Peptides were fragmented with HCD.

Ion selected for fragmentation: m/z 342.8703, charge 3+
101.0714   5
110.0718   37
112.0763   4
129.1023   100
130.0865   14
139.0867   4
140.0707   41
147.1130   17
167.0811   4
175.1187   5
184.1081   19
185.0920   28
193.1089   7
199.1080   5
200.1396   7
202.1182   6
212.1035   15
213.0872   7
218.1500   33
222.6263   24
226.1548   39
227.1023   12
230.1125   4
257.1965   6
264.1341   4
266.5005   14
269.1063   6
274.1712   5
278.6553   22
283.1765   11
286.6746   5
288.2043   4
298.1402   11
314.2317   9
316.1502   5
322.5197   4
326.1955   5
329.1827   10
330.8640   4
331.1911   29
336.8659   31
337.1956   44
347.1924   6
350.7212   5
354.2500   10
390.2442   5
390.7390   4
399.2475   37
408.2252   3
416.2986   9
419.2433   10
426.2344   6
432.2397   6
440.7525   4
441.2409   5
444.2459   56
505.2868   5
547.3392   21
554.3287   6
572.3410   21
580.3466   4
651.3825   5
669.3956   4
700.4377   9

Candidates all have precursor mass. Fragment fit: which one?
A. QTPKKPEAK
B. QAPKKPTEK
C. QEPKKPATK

A
Totals of matched b and y ions: 12 for A, 2 for B and 2 for C.

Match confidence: 0.99
Peak identities:
| m/z | ion |
|---|---|
| 147.1130 | y1 |
| 218.1500 | y2 |
| 347.1924 | y3 |
| 444.2459 | y4 |
| 222.6263 | y4 2+ |
| 572.3410 | y5 |
| 286.6746 | y5 2+ |
| 700.4377 | y6 |
| 350.7212 | y6 2+ |
| 399.2475 | y7 2+ |
| 266.5005 | y7 3+ |
| 230.1125 | b2 |
| 440.7525 | b8 2+ |
| 129.1023 | y1-H2O |
| 130.0865 | y1-NH3 |
| 200.1396 | y2-H2O |
| 329.1827 | y3-H2O |
| 426.2344 | y4-H2O |
| 554.3287 | y5-H2O |
| 390.2442 | y7-H2O 2+ |
| 390.7390 | y7-NH3 2+ |
| 212.1035 | b2-H2O |
| 213.0872 | b2-NH3 |
| 283.1765 | b5-H2O 2+ |
| 432.2397 | b8-NH3 2+ |
| 101.0714 | a1 |
| 202.1182 | a2 |
| 336.8659 | precursor-H2O 3+ |
| 337.1956 | precursor-NH3 3+ |
| 199.1080 | internal TP |
| 226.1548 | internal PK |
| 227.1023 | internal PE |
| 257.1965 | internal KK |
| 298.1402 | internal PEA |
| 354.2500 | internal PKK |
| 580.3466 | internal PKKPE |
| 651.3825 | internal PKKPEA |